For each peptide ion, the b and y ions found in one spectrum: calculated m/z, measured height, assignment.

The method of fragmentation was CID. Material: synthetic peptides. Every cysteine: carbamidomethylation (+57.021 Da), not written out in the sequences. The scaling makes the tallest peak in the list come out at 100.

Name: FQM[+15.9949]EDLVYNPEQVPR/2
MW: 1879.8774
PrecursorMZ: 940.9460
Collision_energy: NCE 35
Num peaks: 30
272.172 6 y2
276.134 1 b2
371.240 8 y3
423.170 1 b3
499.299 4 y4
551.288 1 y9(2+)
552.212 4 b4
628.341 3 y5
665.344 1 y11(2+)
667.239 7 b5
725.394 85 y6
729.865 1 y12(2+)
780.323 13 b6
803.383 5 y13(2+)
839.437 71 y7
867.412 1 y14(2+)
879.392 51 b7
1002.500 100 y8
1042.455 37 b8
1101.569 31 y9
1156.498 47 b9
1214.653 11 y10
1253.551 1 b10
1329.680 7 y11
1382.593 4 b11
1458.722 4 y12
1510.652 11 b12
1605.758 2 y13
1609.720 24 b13
1706.773 1 b14

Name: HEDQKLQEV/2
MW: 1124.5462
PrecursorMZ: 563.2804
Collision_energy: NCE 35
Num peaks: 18
247.129 5 y2
267.109 51 b2
375.187 59 y3
376.190 10 b6(2+)
382.136 56 b3
440.220 34 b7(2+)
488.271 15 y4
494.751 1 y8(2+)
504.741 100 b8(2+)
510.194 41 b4
616.366 14 y5
638.289 33 b5
744.425 41 y6
751.373 23 b6
859.452 84 y7
879.432 46 b7
988.495 41 y8
1008.474 1 b8

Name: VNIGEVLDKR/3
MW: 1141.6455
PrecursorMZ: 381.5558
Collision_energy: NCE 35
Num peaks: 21
152.111 1 y2(2+)
175.119 1 y1
209.624 1 y3(2+)
214.119 20 b2
266.166 1 y4(2+)
303.214 6 y2
315.700 8 y5(2+)
327.203 6 b3
380.222 1 y6(2+)
408.732 53 y7(2+)
418.241 1 y3
465.274 100 y8(2+)
513.267 1 b5
522.296 29 y9(2+)
531.325 1 y4
612.335 1 b6
630.393 1 y5
725.419 1 b7
759.436 1 y6
816.457 1 y7
840.446 1 b8

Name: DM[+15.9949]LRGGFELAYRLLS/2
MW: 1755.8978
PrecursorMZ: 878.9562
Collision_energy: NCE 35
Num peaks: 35
263.070 1 b2
332.218 1 y3
376.154 1 b3
397.187 1 b7(2+)
418.255 1 y7(2+)
461.708 1 b8(2+)
482.777 1 y8(2+)
488.319 2 y4
518.250 1 b9(2+)
532.255 2 b4
553.769 2 b10(2+)
556.311 1 y9(2+)
589.276 1 b5
613.332 1 y11(2+)
635.300 1 b11(2+)
646.298 1 b6
651.382 3 y5
691.383 3 y12(2+)
713.351 11 b12(2+)
722.420 5 y6
747.925 10 y13(2+)
769.893 6 b13(2+)
793.366 2 b7
821.443 100 y14(2+)
826.435 21 b14(2+)
835.504 19 y7
922.409 8 b8
964.546 2 y8
1035.493 3 b9
1106.530 4 b10
1111.615 2 y9
1168.636 3 y10
1225.658 13 y11
1269.593 1 b11
1494.843 1 y13

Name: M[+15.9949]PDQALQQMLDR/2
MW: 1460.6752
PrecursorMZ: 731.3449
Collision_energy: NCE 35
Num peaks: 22
245.095 8 b2
290.146 21 y2
360.122 8 b3
403.230 37 y3
452.239 20 y7(2+)
488.181 34 b4
534.270 40 y4
559.218 42 b5
609.301 17 y10(2+)
662.329 70 y5
672.302 64 b6
790.388 88 y6
800.361 34 b7
903.472 100 y7
928.419 21 b8
974.509 65 y8
1059.460 17 b9
1102.567 50 y9
1172.544 21 b10
1217.594 29 y10
1287.571 23 b11
1314.647 9 y11

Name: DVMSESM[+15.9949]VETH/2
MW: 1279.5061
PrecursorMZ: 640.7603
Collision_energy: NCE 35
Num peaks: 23
215.103 8 b2
257.124 5 y2
346.143 11 b3
360.155 1 y6(2+)
386.167 15 y3
424.676 1 y7(2+)
433.175 7 b4
468.192 4 y8(2+)
485.235 13 y4
533.713 100 y9(2+)
562.218 14 b5
583.247 8 y10(2+)
632.271 29 y5
649.250 2 b6
719.303 42 y6
796.285 7 b7
848.345 19 y7
895.354 16 b8
935.378 54 y8
1024.396 6 b9
1066.418 17 y9
1125.444 5 b10
1165.486 1 y10

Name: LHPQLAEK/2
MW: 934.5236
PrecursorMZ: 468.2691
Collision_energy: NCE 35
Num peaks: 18
147.113 1 y1
251.150 52 b2
276.155 1 y2
295.176 1 b5(2+)
330.695 1 b6(2+)
343.198 1 y6(2+)
347.193 1 y3
348.203 1 b3
395.216 1 b7(2+)
411.727 8 y7(2+)
460.277 1 y4
476.262 1 b4
588.335 1 y5
589.346 1 b5
660.383 1 b6
685.388 100 y6
789.425 1 b7
822.447 1 y7